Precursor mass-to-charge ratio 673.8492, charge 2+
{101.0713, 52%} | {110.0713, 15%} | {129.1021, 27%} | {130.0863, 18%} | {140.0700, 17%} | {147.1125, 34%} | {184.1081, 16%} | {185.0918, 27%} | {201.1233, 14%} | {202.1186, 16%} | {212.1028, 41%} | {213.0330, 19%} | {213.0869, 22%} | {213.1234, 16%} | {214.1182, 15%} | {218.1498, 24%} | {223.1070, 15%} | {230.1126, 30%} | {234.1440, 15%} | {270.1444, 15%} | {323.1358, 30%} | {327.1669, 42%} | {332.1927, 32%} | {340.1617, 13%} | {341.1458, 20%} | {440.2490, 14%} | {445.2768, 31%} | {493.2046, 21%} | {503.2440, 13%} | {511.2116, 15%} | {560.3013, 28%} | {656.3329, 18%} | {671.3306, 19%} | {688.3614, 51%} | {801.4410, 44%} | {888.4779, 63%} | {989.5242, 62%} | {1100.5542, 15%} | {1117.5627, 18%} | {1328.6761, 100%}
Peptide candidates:
* QTQTSIQDLNAK: 0.99
PTMs: none | Calculated mass: 1345.6838 Da | Mass error: +0.1 ppm | Protein: Matn3a protein (matn3a, Q68EK6) | Observed mass: 1345.684 Da
Labelled peaks:
{101.0713, 52%} = a1 | {110.0713, 15%} = ? | {129.1021, 27%} = y1-H2O | {130.0863, 18%} = y1-NH3 | {140.0700, 17%} = ? | {147.1125, 34%} = y1 | {184.1081, 16%} = ? | {185.0918, 27%} = ? | {201.1233, 14%} = y2-NH3 | {202.1186, 16%} = a2 | {212.1028, 41%} = b2-H2O | {213.0330, 19%} = ? | {213.0869, 22%} = b2-NH3 | {213.1234, 16%} = ? | {214.1182, 15%} = ? | {218.1498, 24%} = y2 | {223.1070, 15%} = ? | {230.1126, 30%} = b2 | {234.1440, 15%} = ? | {270.1444, 15%} = ? | {323.1358, 30%} = ? | {327.1669, 42%} = ? | {332.1927, 32%} = y3 | {340.1617, 13%} = b3-H2O | {341.1458, 20%} = b3-NH3 | {440.2490, 14%} = ? | {445.2768, 31%} = y4 | {493.2046, 21%} = ? | {503.2440, 13%} = ? | {511.2116, 15%} = ? | {560.3013, 28%} = y5 | {656.3329, 18%} = ? | {671.3306, 19%} = y6-NH3 | {688.3614, 51%} = y6 | {801.4410, 44%} = y7 | {888.4779, 63%} = y8 | {989.5242, 62%} = y9 | {1100.5542, 15%} = y10-NH3 | {1117.5627, 18%} = ? | {1328.6761, 100%} = ?

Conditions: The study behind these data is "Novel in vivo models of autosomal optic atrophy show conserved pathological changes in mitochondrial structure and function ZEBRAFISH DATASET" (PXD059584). The analysed material came from Danio rerio. Sample details: material: larval heads. Protease: trypsin. Instrument for these spectra: Q Exactive. Fragment peaks have been charge-reduced to 1+ wherever their charge could be determined.